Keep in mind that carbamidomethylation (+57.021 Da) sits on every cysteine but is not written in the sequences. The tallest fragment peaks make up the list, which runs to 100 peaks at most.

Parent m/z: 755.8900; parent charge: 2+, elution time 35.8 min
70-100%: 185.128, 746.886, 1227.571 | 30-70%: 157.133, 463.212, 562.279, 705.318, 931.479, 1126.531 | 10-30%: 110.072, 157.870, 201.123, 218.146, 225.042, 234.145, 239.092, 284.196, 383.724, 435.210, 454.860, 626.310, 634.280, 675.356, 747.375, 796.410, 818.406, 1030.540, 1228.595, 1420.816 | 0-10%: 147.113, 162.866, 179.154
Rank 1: [Acetyl]-LGMHVIIAGNNDSK
Estimated confidence: 0.99
Formula: C64H107N19O21S
Calculated monoisotopic mass: 1509.7610 Da
Matched intensity: 56%
Cleavages seen: 8 of 13
Organism: Homo sapiens
Annotated peaks:
prec-18^2	746.89
a2	185.13
b5-18	562.28
y4	463.21
y7	705.32
y9	931.48
y8	818.41
Imm-H	110.07
prec-17^2	747.38
b6-18	675.36
y10	1030.54
y6	634.28
y2	234.15
y1	147.11

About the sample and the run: Source species: Homo sapiens. Protein cleavage by trypsin. Fragmentation type: HCD.